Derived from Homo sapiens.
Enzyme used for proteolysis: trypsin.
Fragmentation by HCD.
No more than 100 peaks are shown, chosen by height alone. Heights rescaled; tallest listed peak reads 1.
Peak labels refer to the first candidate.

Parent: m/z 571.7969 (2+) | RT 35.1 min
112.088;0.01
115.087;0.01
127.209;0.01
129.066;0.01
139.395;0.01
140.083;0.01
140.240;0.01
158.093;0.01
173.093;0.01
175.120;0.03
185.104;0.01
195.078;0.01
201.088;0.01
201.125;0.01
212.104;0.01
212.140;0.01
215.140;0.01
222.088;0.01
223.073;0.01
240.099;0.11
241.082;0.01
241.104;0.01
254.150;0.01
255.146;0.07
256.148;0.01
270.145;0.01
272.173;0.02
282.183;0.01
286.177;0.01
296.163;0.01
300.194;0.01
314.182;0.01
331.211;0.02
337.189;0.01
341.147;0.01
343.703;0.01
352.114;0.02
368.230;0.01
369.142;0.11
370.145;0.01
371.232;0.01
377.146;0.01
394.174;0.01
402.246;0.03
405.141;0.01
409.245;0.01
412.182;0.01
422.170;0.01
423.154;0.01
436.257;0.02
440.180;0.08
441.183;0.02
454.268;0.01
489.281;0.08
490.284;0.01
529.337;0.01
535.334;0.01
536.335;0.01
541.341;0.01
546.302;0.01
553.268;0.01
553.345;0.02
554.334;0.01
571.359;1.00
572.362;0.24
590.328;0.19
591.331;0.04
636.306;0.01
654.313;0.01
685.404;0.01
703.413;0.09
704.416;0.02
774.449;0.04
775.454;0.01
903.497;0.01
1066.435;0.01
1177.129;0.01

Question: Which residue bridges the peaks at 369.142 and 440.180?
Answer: The match is alanine (A): gap 71.038, residue mass 71.037.

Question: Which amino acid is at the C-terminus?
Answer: Arginine, i.e. R.

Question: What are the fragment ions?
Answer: 112.088 (R-17 immonium), 129.066 (AG internal), 158.093 (y_1-17), 173.093 (EA-28 internal), 175.120 (y_1), 201.088 (EA internal), 212.104 (a_2), 215.140 (LT internal), 222.088 (b_2-18), 223.073 (b_2-17), 240.099 (b_2), 241.104 (b_2 isotope), 286.177 (ALT internal), 314.182 (y_3-17), 331.211 (y_3), 341.147 (a_3), 352.114 (b_3-17), 369.142 (b_3), 370.145 (b_3 isotope), 402.246 (y_4), 412.182 (a_4), 422.170 (b_4-18), 423.154 (b_4-17), 440.180 (b_4), 441.183 (b_4 isotope), 489.281 (y_5), 490.284 (y_5 isotope), 553.268 (b_5), 590.328 (y_6), 591.331 (y_6 isotope), 636.306 (b_6-18), 654.313 (b_6), 685.404 (y_7-18), 703.413 (y_7), 704.416 (y_7 isotope), 774.449 (y_8), 775.454 (y_8 isotope), 903.497 (y_9)

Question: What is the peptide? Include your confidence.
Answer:
- [Gln->pyro-Glu]-QQEALTSAGVR | 99%

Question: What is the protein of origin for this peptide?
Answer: Mastermind-like protein 2 (MAML2, Q8IZL2), residues 975 to 985.